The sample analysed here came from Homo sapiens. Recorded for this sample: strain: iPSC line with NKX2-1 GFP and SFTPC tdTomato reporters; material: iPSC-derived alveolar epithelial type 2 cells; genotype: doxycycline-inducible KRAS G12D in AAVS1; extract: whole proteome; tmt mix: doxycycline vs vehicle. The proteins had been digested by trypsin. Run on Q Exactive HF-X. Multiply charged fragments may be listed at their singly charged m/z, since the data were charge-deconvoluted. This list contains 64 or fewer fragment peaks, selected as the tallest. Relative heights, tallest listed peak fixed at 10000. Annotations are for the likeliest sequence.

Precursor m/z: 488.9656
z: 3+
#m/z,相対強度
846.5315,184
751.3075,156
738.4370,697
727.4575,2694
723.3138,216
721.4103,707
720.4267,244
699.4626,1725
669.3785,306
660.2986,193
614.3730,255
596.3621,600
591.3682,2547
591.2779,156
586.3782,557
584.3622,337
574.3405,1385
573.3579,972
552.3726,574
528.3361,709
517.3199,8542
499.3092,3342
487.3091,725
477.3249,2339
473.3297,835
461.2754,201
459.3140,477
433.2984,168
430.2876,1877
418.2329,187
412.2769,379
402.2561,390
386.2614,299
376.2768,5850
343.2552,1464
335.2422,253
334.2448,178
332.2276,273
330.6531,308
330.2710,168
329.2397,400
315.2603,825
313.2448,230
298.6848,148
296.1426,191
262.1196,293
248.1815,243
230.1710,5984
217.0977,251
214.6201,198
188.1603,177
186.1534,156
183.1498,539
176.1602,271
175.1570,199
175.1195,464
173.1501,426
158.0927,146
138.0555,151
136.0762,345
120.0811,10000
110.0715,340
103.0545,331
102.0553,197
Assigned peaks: 376.2768 [y1]; 477.3249 [y2]; 591.3682 [y3]; 738.4370 [y4]; 343.2552 [b1]; 430.2876 [b2]; 517.3199 [b3]; 614.3730 [b4]; 727.4575 [b5]; 459.3140 [y2-H2O]; 573.3579 [y3-H2O]; 574.3405 [y3-NH3]; 720.4267 [y4-H2O]; 721.4103 [y4-NH3]; 412.2769 [b2-H2O]; 499.3092 [b3-H2O]; 596.3621 [b4-H2O]; 315.2603 [a1]; 586.3782 [a4]; 699.4626 [a5]; 262.1196 [FN internal]; 120.0811 [immonium F]; 230.1710 [cleaved tag]
Peptide call: (tmt)-ISSPLFNTK(tmt)
Estimated confidence: 99%
Close rivals: none found
PTMs: a TMT 6/10/11-plex tag on the N-terminus and a TMT 6/10/11-plex tag on K9 | Molecular formula: C62[13C]8H115N13[15N]2O18 | Theoretical neutral mass: 1463.8754 Da | Organism: Homo sapiens | Observed mass: 1463.875 Da